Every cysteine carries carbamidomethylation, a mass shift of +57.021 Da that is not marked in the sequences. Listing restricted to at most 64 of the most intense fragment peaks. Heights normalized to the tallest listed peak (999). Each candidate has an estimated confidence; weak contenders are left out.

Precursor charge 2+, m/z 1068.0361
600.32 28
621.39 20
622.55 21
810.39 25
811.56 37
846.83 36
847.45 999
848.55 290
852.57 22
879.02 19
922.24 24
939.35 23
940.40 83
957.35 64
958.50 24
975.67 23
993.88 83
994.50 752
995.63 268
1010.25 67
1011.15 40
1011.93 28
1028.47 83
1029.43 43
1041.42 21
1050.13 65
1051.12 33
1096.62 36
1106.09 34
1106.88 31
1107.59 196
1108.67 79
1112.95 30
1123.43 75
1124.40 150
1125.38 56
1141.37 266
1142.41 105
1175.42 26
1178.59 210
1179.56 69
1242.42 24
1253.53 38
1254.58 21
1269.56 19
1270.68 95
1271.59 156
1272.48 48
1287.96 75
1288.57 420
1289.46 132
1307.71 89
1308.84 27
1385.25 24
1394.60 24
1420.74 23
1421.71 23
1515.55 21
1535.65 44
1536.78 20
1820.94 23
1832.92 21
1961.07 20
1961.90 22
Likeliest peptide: SNLGEVDLEALFPEGFLER
Confidence: 0.99
Precursor error: -0.3 ppm; Cleavages seen: 10 of 18; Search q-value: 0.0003; Protein's organism: Oryza sativa; Precursor neutral mass: 2134.058 Da; Order not shown by the fragments: S1-L3, G4-V6, P13-E14, G15-E18
Assignments: b6 = 600.32, y5 = 621.39, b8-H2O = 810.39, y7 = 847.45, y7 iso1 = 848.55, b9-H2O = 939.35, b9-NH3 = 940.40, b9 = 957.35, b9 iso1 = 958.50, y8 = 994.50, y8 iso1 = 995.63, b10 = 1028.47, b10 iso1 = 1029.43, y9 = 1107.59, y9 iso1 = 1108.67, b11-NH3 = 1124.40, b11-NH3 iso1 = 1125.38, b11 = 1141.37, b11 iso1 = 1142.41, y10 = 1178.59, y10 iso1 = 1179.56, b12-H2O = 1270.68, b12-NH3 = 1271.59, b12-NH3 iso1 = 1272.48, b12 = 1288.57, b12 iso1 = 1289.46, y11 = 1307.71, y11 iso1 = 1308.84, y12 = 1420.74, y12 iso1 = 1421.71, y13 = 1535.65, y13 iso1 = 1536.78, y16 = 1820.94, b18 = 1961.07, b18 iso1 = 1961.90

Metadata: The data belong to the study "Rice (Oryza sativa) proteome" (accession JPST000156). Sample species: Oryza sativa. Sample conditions: material: undifferentiated cultured cells; extract: tryptic digest. Proteins were digested with trypsin. These spectra were measured on LTQ Orbitrap. Fragment tolerance: 0.5 m/z.